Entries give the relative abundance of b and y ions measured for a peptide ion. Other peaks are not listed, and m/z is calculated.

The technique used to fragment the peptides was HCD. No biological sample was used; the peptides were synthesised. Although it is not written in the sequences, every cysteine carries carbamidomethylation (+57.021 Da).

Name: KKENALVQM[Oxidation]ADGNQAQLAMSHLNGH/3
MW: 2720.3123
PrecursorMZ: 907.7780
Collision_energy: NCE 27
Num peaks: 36
129.102 30 b2++
156.077 80 y1
213.098 30 y2
257.197 10 b2
327.141 30 y3
440.225 30 y4
554.272 20 y10++
571.320 10 b5
577.284 30 y5
589.790 10 y11++
622.819 20 b11++
653.820 10 y12++
664.316 50 y6
684.404 20 b6
708.351 30 b13++
739.352 30 y14++
772.380 30 b14++
783.472 40 b7
795.357 50 y7
796.865 10 y15++
807.899 50 b15++
832.384 10 y16++
866.394 100 y8
871.928 40 b16++
905.902 20 y17++
911.531 20 b8
928.470 30 b17++
963.989 20 b18++
969.931 20 y18++
979.478 50 y9
1019.465 20 y19++
1029.509 10 b19++
1076.007 10 y20++
1107.536 50 y10
1141.554 10 b21++
1178.573 40 y11

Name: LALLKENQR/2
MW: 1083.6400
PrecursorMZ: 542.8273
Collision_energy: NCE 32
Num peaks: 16
175.119 11 y1
185.128 51 b2
298.213 51 b3
303.178 3 y2
337.683 23 y5++
394.225 28 y6++
411.297 5 b4
417.220 16 y3
450.767 53 y7++
486.285 51 y8++
546.263 57 y4
668.434 2 b6
674.358 100 y5
787.442 65 y6
900.526 30 y7
971.563 7 y8

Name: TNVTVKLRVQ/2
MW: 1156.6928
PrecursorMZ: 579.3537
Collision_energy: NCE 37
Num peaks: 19
147.076 21 y1
216.098 99 b2
246.145 4 y2
315.166 15 b3
322.216 4 y5++
371.750 2 y6++
402.246 11 y3
416.214 7 b4
422.274 10 y7++
456.785 5 b8++
471.808 10 y8++
515.330 31 y4
528.830 4 y9++
643.425 59 y5
742.493 48 y6
843.541 100 y7
912.562 1 b8
942.609 30 y8
1056.652 2 y9

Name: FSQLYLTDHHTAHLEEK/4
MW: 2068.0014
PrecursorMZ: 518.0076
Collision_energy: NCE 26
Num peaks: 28
147.113 7 y1
235.108 38 b2
276.155 14 y2
328.174 4 y5++
363.166 12 b3
367.853 13 y9+++
405.198 3 y3
414.217 6 y7++
439.878 10 y11+++
476.250 10 b4
477.572 16 y12+++
482.746 10 y8++
531.927 41 y13+++
551.275 33 y9++
569.621 38 y14+++
598.625 1 b15+++
608.789 14 y10++
612.308 25 y15+++
641.318 65 y16+++
655.341 6 y5
659.313 72 y11++
707.841 6 b12++
715.855 85 y12++
726.378 4 y6
797.386 100 y13++
827.426 10 y7
853.928 62 y14++
964.485 7 y8

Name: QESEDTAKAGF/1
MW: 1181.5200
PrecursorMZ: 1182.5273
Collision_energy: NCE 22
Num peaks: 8
422.240 45 y4
493.277 18 y5
594.325 33 y6
761.295 24 b7
889.390 42 b8
925.426 35 y9
960.427 100 b9
1017.448 27 b10

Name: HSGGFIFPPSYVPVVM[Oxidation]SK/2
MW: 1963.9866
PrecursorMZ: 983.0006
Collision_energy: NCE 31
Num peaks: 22
147.113 4 y1
225.098 44 b2
234.145 18 y2
339.141 9 b4
381.180 28 y3
480.249 20 y4
486.210 49 b5
599.294 61 b6
610.323 8 y11++
676.370 83 y6
740.399 11 y13++
746.362 100 b7
775.438 6 y7
843.415 7 b8
1027.500 8 b10
1122.586 11 y10
1190.563 13 b11
1219.639 74 y11
1289.631 41 b12
1366.708 16 y12
1485.753 6 b14
1584.821 6 b15

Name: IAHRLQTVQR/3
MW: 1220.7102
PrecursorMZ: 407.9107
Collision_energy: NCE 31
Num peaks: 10
175.119 12 y1
185.128 4 b2
303.178 4 y2
402.246 3 y3
450.772 12 y7++
503.294 6 y4
519.302 64 y8++
554.820 100 y9++
631.352 3 y5
744.436 5 y6

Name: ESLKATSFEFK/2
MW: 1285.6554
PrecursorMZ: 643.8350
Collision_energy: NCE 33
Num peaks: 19
147.113 100 y1
217.082 35 b2
294.181 96 y2
423.224 18 y3
458.261 6 b4
479.256 30 y8++
529.298 18 b5
535.798 17 y9++
570.292 17 y4
579.314 23 y10++
630.346 5 b6
657.324 27 y5
717.378 12 b7
758.372 51 y6
829.409 92 y7
957.504 43 y8
993.489 17 b9
1070.588 10 y9
1140.557 8 b10

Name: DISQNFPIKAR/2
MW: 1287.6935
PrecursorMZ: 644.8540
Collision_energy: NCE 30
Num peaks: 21
175.119 15 y1
229.118 37 b2
246.156 21 y2
292.698 2 y5++
316.150 7 b3
374.251 14 y3
423.253 4 y7++
444.209 4 b4
487.283 12 y8++
522.280 11 b9++
530.799 88 y9++
558.252 9 b5
584.388 100 y5
587.341 18 y10++
705.320 13 b6
731.456 38 y6
845.499 56 y7
973.558 13 y8
1043.552 11 b9
1060.590 38 y9
1114.589 3 b10

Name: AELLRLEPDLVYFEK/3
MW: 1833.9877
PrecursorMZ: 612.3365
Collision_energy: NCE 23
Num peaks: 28
147.113 1 y1
201.087 45 b2
276.155 1 y2
292.182 1 b5++
314.171 8 b3
343.181 2 y5++
348.724 2 b6++
413.245 22 b7++
423.224 4 y3
427.255 1 b4
461.771 2 b8++
505.763 60 y8++
519.285 5 b9++
575.827 10 b10++
583.356 3 b5
586.287 22 y4
685.356 16 y5
696.440 4 b6
704.877 7 y11++
761.419 28 y12++
798.440 7 y6
817.961 100 y13++
825.483 35 b7
882.483 7 y14++
913.467 5 y7
1010.519 30 y8
1037.563 8 b9
1150.647 5 b10

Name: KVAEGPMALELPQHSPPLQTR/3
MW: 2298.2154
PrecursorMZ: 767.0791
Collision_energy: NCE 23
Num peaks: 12
580.812 50 y10++
637.354 50 y11++
711.415 100 y6
751.395 25 b14++
794.911 75 b15++
798.447 50 y7
907.983 25 y16++
936.493 50 y17++
1026.529 25 b10
1036.533 75 y19++
1086.068 25 y20++
1139.613 25 b11

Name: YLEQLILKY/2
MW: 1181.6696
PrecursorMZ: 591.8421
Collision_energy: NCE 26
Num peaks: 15
182.081 76 y1
277.155 39 b2
310.176 34 y2
406.197 10 b3
423.260 21 y3
501.305 11 b8++
534.256 7 b4
536.344 13 y4
647.340 17 b5
649.428 11 y5
760.424 39 b6
777.487 17 y6
873.508 31 b7
906.529 100 y7
1019.614 19 y8

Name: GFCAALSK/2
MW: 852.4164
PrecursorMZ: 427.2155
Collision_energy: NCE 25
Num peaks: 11
147.113 3 y1
205.097 14 b2
234.145 10 y2
325.171 25 y6++
347.229 7 y3
365.128 8 b3
398.705 7 y7++
418.266 11 y4
489.303 34 y5
507.202 1 b5
649.334 100 y6

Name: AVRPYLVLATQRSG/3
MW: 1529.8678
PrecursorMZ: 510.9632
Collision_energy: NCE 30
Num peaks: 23
163.071 1 y2
171.113 2 b2
274.643 4 y5++
294.169 1 b5++
310.162 2 y6++
319.172 7 y3
327.214 4 b3
350.711 11 b6++
366.704 4 y7++
400.245 14 b7++
447.231 24 y4
456.787 7 b8++
548.279 74 y5
587.330 27 b5
619.316 100 y6
680.888 1 y12++
684.909 2 b12++
700.414 99 b6
732.400 58 y7
799.482 95 b7
831.468 6 y8
912.567 14 b8
983.604 2 b9